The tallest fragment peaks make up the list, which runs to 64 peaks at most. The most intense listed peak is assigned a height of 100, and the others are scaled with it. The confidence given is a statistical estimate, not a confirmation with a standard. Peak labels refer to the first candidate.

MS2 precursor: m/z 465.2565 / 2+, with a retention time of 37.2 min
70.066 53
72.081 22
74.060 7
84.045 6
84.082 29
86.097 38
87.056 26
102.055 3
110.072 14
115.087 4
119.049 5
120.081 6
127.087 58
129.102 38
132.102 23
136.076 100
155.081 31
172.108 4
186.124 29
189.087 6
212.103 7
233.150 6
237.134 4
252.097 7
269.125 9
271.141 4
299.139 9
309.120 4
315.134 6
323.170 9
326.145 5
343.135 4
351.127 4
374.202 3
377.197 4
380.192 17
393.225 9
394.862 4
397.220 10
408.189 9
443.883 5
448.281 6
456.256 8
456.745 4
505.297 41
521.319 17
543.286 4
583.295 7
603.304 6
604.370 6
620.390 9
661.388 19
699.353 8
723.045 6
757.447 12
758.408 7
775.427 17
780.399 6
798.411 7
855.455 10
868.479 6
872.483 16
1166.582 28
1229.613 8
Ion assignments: 132.102 [y1 +L]; 233.150 [y2 +T]; 448.281 [y4 +KS]; 505.297 [y5 +G]; 604.370 [y6 +V]; 661.388 [y7 +G]; 775.427 [y8 +N]; 872.483 [y9 +P]; 155.081 [b2 +GP]; 269.125 [b3 +N]; 326.145 [b4 +G]; 798.411 [b9]; 758.408 [y8-NH3]; 855.455 [y9-NH3]; 252.097 [b3-NH3]; 309.120 [b4-NH3]; 408.189 [b5-NH3]; 780.399 [b9-H2O]; 127.087 [a2]; 456.745 [prec-NH3 2+]; 186.124 [GK internal]; 189.087 [ST internal]; 212.103 [PN internal]; 271.141 [NGV internal]; 374.202 [GKST internal]; 70.066 [immonium P]; 72.081 [immonium V]; 74.060 [immonium T]; 84.082 [immonium K-NH3]; 86.097 [immonium L/I]; 87.056 [immonium N]
Peptide matches:
1) GPNGVGKSTL [0.99]
Elemental formula: C39H68N12O14; Calculated monoisotopic mass: 928.4978 Da; Mass error: +0.7 ppm; Share of listed intensity explained: 57%; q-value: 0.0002; Source protein: ATP-binding cassette sub-family F member 1 (ABCF1, Q8NE71); Protein positions: 658-667; Organism: Homo sapiens

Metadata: The biological material was derived from Homo sapiens. Sample conditions: extract: MHC class I immunoprecipitated peptides. Enzyme field: none; sample not digested. Note that the instrument was orbitrap.